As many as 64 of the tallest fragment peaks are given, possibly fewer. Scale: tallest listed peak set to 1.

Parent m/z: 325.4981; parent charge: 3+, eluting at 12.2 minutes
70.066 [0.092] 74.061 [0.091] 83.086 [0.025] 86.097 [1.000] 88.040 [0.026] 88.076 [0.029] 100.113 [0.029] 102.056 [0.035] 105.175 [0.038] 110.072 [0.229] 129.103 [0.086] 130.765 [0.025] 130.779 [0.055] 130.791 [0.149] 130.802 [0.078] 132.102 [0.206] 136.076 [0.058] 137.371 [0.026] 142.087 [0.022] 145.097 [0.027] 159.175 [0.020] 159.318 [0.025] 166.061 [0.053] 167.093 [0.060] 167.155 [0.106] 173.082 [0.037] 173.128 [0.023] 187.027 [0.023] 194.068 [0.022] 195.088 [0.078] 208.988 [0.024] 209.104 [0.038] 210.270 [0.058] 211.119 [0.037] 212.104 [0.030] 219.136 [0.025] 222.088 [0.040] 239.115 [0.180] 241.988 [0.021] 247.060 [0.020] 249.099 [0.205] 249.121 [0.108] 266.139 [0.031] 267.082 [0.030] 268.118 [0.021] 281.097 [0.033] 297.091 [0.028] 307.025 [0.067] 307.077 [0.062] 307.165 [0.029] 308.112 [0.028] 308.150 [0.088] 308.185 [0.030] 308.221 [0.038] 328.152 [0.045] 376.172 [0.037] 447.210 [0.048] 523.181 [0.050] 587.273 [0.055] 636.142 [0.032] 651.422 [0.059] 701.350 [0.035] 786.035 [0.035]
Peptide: THHAHTASL (almost certain, 99%)
Mods: none
Formula: C41H63N15O13
Error: -0.5 ppm
Share of listed intensity explained: 43%
Cleavages seen: 5 of 8
Stretches of unproven order: T1-H2, H5-A7
Fragment ions: a1 (74.061) | imm L/I (86.097) | imm H (110.072) | y1 (132.102) | internal HA (209.104) | a2 (211.119) | y2 (219.136) | b2 (239.115) | b3 (376.172) | b4 (447.210)

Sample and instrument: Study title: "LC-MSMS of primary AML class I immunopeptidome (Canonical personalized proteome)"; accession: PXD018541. In terms of species, the sample is from Homo sapiens. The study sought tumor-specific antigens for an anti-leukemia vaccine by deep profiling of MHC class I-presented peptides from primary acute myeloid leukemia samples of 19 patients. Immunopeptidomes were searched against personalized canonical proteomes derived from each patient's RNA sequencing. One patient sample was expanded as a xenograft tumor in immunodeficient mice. Conditions of this sample: material: leukemic blasts; clinical group: acute myeloid leukemia; extract: MHC class I peptides. Digestion protocol: none (no protease). Data acquired on Q Exactive HF.